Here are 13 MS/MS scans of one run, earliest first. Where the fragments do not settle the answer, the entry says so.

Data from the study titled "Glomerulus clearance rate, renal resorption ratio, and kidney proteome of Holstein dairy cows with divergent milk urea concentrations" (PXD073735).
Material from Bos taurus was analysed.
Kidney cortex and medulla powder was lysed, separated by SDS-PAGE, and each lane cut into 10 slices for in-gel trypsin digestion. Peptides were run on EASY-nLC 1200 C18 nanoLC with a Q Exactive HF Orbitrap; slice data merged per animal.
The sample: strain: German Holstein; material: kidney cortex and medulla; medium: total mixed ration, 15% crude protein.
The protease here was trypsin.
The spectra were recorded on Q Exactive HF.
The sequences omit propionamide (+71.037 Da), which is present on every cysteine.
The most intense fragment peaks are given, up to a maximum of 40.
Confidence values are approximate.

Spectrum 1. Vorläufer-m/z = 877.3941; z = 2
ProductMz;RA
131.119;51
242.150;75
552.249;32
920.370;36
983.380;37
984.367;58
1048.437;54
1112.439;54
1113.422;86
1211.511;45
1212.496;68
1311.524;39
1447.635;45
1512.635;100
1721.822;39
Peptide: IQGGSVVEMQ[Deamidated]GDEM[Oxidation]TR
Reliability: medium, 65%
Competing matches: IQGGSVVEMQGDEM[Oxidation]TR picked at isotope +1 (very low, 5%)
A deamidated peptide is hard to tell from a heavier isotope of the unmodified one.
Interpreted peaks, assuming the first: 242.150 -> b_2 | 552.249 -> y_4 | 984.367 -> y_8 | 1113.422 -> y_9 | 1212.496 -> y_10 | 1512.635 -> y_14

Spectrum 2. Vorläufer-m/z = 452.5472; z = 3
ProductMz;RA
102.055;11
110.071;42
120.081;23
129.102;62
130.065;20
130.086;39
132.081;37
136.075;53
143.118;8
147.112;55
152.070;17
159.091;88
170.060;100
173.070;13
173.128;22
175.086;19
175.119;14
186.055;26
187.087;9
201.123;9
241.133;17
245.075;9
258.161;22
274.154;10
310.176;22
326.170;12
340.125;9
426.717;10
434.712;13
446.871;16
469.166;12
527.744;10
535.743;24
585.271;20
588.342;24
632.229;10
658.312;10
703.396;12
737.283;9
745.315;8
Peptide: WVSDH[Oxidation]EYLYK
Reliability: medium, 65%
Competing matches: none found
Interpreted peaks: 102.055 -> immonium E | 110.071 -> immonium H | 129.102 -> y_1-H2O | 130.086 -> y_1-NH3 | 136.075 -> immonium Y | 147.112 -> y_1 | 159.091 -> immonium W | 258.161 -> a_2 | 310.176 -> y_2 | 434.712 -> y_6²⁺ | 446.871 -> p-NH3³⁺ | 535.743 -> y_8²⁺ | 585.271 -> y_9²⁺

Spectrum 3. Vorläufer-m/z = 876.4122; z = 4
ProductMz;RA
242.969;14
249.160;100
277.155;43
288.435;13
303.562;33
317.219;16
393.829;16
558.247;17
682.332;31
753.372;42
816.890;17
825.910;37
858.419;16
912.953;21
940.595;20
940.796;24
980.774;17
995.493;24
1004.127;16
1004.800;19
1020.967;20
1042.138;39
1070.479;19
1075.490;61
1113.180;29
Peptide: YLTNAYSRDEFTNTCPSDKEVEIAYSDVAK picked at isotope +2
Reliability: medium, 75%
Competing matches: YLTNAYSRDEFTN[Deamidated]TCPSDKEVEIAYSDVAK picked at isotope +1 (very low, 10%)
A deamidated peptide is hard to tell from a heavier isotope of the unmodified one.
Interpreted peaks, assuming the first: 249.160 -> a_2 | 277.155 -> b_2 | 317.219 -> y_3 | 682.332 -> y_6 | 753.372 -> y_7 | 816.890 -> y_15-H2O²⁺ | 825.910 -> y_15²⁺ | 912.953 -> y_16²⁺ | 995.493 -> y_9 | 1075.490 -> y_28³⁺ | 1113.180 -> y_29³⁺

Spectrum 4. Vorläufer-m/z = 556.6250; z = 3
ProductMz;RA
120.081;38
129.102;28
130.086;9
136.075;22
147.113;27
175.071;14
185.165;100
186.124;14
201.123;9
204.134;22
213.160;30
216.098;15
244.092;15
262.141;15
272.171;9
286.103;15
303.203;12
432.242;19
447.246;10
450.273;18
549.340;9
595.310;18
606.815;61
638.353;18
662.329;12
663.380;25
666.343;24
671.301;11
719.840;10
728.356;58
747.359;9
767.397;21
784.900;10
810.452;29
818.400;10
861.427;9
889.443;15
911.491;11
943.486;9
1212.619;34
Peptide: unidentified

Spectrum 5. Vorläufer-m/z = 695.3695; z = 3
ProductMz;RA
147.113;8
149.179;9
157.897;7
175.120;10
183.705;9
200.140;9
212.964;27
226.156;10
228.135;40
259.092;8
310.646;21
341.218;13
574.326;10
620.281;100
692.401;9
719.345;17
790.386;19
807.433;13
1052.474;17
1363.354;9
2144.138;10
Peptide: LNLPKPQQIDFAVPANM[Dioxidation]R
Reliability: very low, 35%
Competing matches: none found
Interpreted peaks: 175.120 -> y_1 | 200.140 -> a_2 | 226.156 -> int(PK) | 228.135 -> b_2 | 310.646 -> y_5²⁺ | 341.218 -> b_3 | 574.326 -> b_10²⁺ | 620.281 -> y_5 | 719.345 -> y_6 | 790.386 -> y_7 | 1052.474 -> y_9

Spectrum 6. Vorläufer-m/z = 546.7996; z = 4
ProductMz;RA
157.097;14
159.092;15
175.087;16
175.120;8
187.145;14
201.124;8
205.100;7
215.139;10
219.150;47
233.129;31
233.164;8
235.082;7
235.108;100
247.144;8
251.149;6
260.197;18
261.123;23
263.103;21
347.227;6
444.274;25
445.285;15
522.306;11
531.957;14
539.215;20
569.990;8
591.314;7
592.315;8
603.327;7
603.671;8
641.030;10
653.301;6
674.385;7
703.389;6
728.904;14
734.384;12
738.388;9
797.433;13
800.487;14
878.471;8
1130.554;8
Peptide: DFLTLHGLQDDKDLQALLK picked at isotope +1
Reliability: fairly high, 90%
Competing matches: none found
Interpreted peaks: 187.145 -> y_3²⁺ | 235.108 -> a_2 | 260.197 -> y_2 | 263.103 -> b_2 | 522.306 -> y_9²⁺ | 531.957 -> y_14³⁺ | 641.030 -> y_17³⁺ | 728.904 -> y_13²⁺ | 797.433 -> y_14²⁺ | 800.487 -> y_7

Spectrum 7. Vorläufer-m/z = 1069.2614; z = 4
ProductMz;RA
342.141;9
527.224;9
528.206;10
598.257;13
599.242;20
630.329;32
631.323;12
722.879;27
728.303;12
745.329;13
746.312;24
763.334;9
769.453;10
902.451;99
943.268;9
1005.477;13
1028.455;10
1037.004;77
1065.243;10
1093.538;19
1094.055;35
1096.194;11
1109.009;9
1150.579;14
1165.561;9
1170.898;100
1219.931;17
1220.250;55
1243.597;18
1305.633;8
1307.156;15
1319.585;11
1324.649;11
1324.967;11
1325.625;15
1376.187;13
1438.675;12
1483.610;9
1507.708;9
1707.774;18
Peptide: SNTGGQAFPQCVFDHWQILPGDPFDNTSRPSQVVAETR picked at isotope +1
Reliability: low, 60%
Competing matches: none found
Interpreted peaks: 342.141 -> b_4-H2O | 527.224 -> b_6-H2O | 528.206 -> b_6-NH3 | 598.257 -> b_7-H2O | 599.242 -> b_7-NH3 | 722.879 -> y_13²⁺ | 745.329 -> b_8-H2O | 746.312 -> b_8-NH3 | 763.334 -> b_8 | 902.451 -> y_16²⁺ | 1037.004 -> y_19²⁺ | 1093.538 -> y_20²⁺ | 1170.898 -> y_30³⁺ | 1219.931 -> y_31³⁺ | 1243.597 -> y_32³⁺ | 1307.156 -> y_23²⁺

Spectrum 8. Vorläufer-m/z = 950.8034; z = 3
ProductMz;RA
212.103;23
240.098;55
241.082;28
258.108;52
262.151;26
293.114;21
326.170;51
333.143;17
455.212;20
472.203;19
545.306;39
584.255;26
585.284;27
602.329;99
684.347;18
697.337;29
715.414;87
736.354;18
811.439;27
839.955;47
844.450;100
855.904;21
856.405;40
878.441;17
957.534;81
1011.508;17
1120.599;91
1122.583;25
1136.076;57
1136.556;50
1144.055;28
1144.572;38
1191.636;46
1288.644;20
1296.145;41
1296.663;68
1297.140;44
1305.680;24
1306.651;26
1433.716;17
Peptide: EIPLDKEMQDAFQNAYLELGGLGE[Methyl]R
Reliability: very low, 35%
Competing matches: none found
Interpreted peaks: 326.170 -> int(PLD) | 545.306 -> y_5 | 602.329 -> y_6 | 715.414 -> y_7 | 844.450 -> y_8 | 957.534 -> y_9 | 1120.599 -> y_10 | 1191.636 -> y_11 | 1288.644 -> y_12-NH3 | 1296.145 -> y_23-NH3²⁺ | 1305.680 -> y_12 | 1433.716 -> y_13

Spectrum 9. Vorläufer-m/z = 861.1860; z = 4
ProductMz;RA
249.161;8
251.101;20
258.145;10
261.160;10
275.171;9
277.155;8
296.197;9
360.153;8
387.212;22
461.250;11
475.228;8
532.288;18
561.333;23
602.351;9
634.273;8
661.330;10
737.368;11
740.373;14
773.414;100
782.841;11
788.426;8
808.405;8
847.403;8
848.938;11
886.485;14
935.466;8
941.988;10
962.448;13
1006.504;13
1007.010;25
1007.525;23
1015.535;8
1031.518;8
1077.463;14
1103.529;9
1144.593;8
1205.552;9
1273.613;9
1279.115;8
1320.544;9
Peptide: GDPQAITPEPFHHTVLQWLEEELPDLSVSR picked at isotope +1
Reliability: fairly high, 85%
Competing matches: none found
Interpreted peaks: 387.212 -> y_7²⁺ | 561.333 -> y_5 | 773.414 -> y_7 | 886.485 -> y_8 | 1006.504 -> b_10 | 1007.525 -> y_17²⁺ | 1015.535 -> y_9 | 1144.593 -> y_10 | 1273.613 -> y_11

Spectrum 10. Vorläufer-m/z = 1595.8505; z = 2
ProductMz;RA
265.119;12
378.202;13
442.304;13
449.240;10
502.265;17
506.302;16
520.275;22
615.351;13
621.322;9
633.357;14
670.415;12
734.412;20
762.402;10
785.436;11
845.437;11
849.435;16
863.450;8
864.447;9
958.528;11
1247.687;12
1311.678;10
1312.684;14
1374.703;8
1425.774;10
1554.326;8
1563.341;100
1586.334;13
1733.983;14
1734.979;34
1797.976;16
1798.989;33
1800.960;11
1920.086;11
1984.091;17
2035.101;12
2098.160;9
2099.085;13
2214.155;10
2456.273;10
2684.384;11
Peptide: TYLAALETLDNGKPYIISYLVDLDM[Oxidation]VLK picked at isotope +3
Reliability: medium, 75%
Competing matches: TYLAALETLDN[Deamidated]GKPYIISYLVDLDM[Oxidation]VLK picked at isotope +2 (very low, 10%)
A deamidated peptide is hard to tell from a heavier isotope of the unmodified one.
Interpreted peaks, assuming the first: 265.119 -> b_2 | 378.202 -> b_3 | 442.304 -> y_4-CH4SO | 449.240 -> b_4 | 502.265 -> b_5-H2O | 506.302 -> y_4 | 520.275 -> b_5 | 615.351 -> b_6-H2O | 621.322 -> y_5 | 633.357 -> b_6 | 670.415 -> y_6-CH4SO | 734.412 -> y_6 | 762.402 -> b_7 | 785.436 -> y_7-CH4SO | 845.437 -> b_8-H2O | 849.435 -> y_7 | 863.450 -> b_8 | 864.447 -> b_8 iso1 | 958.528 -> b_9-H2O | 1247.687 -> y_11-CH4SO | 1311.678 -> y_11 | 1312.684 -> y_11 iso1 | 1797.976 -> y_15 | 1798.989 -> y_15 iso1

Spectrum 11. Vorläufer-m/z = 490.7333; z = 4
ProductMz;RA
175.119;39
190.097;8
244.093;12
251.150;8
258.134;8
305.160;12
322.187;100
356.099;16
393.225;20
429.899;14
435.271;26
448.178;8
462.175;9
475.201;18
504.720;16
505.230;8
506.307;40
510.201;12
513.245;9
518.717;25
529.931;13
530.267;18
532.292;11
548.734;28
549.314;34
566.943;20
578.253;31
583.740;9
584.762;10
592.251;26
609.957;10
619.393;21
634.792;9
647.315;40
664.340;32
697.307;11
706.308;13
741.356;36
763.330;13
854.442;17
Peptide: DQEGQDVLLFIDNIFR with a calcium ion in place of two protons (+37.947 Da); the site is not settled
Reliability: low, 40%
Competing matches: none found
Interpreted peaks: 175.119 -> y_1 | 244.093 -> b_2 | 305.160 -> y_2-NH3 | 322.187 -> y_2 | 435.271 -> y_3 | 532.292 -> y_4-NH3 | 549.314 -> y_4 | 647.315 -> y_5-NH3 | 664.340 -> y_5

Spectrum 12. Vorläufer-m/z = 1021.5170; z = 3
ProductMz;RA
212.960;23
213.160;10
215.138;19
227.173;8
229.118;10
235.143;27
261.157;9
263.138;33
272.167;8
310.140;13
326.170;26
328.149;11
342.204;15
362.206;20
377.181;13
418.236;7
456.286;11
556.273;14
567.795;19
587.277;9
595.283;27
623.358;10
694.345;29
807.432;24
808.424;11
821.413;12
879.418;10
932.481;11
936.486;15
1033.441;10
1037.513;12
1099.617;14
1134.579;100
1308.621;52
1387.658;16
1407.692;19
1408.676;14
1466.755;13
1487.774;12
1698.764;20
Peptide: YVVLFFYPLDFTFVCPTEIVAFSDR picked at isotope +3
Reliability: high, 99%
Competing matches: none found
Interpreted peaks: 213.160 -> int(VL) | 229.118 -> int(LD) | 235.143 -> a_2 | 261.157 -> int(LF) | 263.138 -> b_2 | 310.140 -> int(PTE-H2O) | 326.170 -> int(PLD) | 328.149 -> int(PTE) | 342.204 -> int(EIV) | 362.206 -> b_3 | 377.181 -> y_3 | 567.795 -> y_10²⁺ | 595.283 -> y_5 | 694.345 -> y_6 | 807.432 -> y_7 | 932.481 -> b_7 | 936.486 -> y_8 | 1037.513 -> y_9 | 1134.579 -> y_10 | 1308.621 -> y_11 | 1407.692 -> y_12 | 1487.774 -> b_12-H2O

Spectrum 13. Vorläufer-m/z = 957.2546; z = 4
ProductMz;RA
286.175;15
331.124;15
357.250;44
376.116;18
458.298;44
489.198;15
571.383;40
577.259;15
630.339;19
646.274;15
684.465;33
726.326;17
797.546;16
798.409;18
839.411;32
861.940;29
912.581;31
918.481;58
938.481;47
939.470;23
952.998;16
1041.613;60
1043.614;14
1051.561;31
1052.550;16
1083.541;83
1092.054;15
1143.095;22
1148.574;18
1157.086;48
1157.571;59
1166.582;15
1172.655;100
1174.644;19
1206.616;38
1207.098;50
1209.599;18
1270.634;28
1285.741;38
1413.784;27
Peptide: VDHVQM[Oxidation]IVLDEADKLLSQDFVQIMEDIILTLPK picked at isotope +1
Reliability: fairly high, 95%
Competing matches: none found
Interpreted peaks: 331.124 -> int(SQD) | 357.250 -> y_3 | 376.116 -> int(MED) | 458.298 -> y_4 | 489.198 -> int(IMED) | 571.383 -> y_5 | 684.465 -> y_6 | 726.326 -> b_6 | 797.546 -> y_7 | 839.411 -> b_7 | 861.940 -> b_15²⁺ | 912.581 -> y_8 | 918.481 -> b_16²⁺ | 938.481 -> b_8 | 952.998 -> b_17-H2O²⁺ | 1041.613 -> y_9 | 1051.561 -> b_9 | 1083.541 -> b_19²⁺ | 1148.574 -> b_10-H2O | 1157.086 -> b_20²⁺ | 1166.582 -> b_10 | 1172.655 -> y_10 | 1206.616 -> b_21²⁺ | 1270.634 -> b_22²⁺ | 1285.741 -> y_11 | 1413.784 -> y_12